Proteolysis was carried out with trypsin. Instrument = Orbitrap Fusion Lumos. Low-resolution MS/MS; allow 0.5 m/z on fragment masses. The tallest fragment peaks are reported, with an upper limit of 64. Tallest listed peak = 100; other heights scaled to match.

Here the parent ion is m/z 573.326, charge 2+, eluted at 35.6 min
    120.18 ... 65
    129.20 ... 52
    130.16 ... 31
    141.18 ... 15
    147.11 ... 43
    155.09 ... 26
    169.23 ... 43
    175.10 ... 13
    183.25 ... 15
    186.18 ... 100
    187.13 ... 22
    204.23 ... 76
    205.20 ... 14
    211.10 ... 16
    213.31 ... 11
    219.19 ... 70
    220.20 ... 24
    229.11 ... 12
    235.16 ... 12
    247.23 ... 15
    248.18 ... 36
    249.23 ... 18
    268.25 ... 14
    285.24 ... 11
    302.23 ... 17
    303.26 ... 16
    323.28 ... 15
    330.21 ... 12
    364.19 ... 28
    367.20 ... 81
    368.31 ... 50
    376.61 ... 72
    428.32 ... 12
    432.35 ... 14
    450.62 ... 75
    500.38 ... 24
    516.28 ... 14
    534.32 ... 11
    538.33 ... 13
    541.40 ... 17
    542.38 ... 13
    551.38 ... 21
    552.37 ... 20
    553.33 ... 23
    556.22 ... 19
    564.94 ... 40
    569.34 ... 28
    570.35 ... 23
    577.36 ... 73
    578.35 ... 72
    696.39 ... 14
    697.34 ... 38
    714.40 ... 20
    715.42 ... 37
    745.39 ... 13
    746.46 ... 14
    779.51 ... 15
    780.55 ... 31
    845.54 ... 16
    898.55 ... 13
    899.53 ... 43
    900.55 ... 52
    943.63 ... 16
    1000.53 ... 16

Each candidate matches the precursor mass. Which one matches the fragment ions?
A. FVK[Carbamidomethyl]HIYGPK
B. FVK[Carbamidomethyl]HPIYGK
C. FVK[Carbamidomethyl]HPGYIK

The answer is B. The number of matched b and y ions is 11 for A, 13 for B and 10 for C.

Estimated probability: 0.90
Peak labels: 129.20 y1-H2O; 147.11 y1; 186.18 y2-H2O; 204.23 y2; 219.19 a2; 229.11 b2-H2O; 247.23 b2; 367.20 y3; 432.35 b3; 450.62 y7 2+; 551.38 b4-H2O; 569.34 b4; 577.36 y5; 714.40 y6; 779.51 b6; 899.53 y7